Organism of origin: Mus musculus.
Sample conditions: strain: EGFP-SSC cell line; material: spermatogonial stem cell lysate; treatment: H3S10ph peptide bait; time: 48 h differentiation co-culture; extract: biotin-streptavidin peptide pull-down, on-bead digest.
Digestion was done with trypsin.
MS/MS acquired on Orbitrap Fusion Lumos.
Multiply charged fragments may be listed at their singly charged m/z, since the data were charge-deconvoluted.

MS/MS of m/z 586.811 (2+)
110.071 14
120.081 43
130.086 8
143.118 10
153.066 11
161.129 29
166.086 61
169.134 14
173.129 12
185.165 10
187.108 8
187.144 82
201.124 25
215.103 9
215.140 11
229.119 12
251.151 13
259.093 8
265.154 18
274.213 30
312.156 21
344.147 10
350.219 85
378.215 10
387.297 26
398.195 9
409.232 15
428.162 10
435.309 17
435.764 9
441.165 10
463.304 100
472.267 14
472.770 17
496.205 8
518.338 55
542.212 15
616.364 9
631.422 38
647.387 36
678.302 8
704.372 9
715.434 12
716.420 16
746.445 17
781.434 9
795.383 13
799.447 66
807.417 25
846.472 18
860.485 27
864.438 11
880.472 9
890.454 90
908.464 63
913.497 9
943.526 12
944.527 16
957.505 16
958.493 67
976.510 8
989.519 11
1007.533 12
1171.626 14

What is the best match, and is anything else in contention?
  LVHLPSC(+57.02)TVF [99%]

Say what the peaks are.
immonium H	110.07
immonium F	120.08
y1	166.09
a2	185.17
y2	265.15
b3	350.22
a4	435.31
b4	463.30
b6	647.39
b7	807.42
a8	880.47
b8-H2O	890.45
b8	908.46
b9-H2O	989.52
b9	1007.53

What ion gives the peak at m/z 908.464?
The ion at m/z 908.464 is b8, corresponding to the first 8 residues (LVHLPSCT), charge 1+.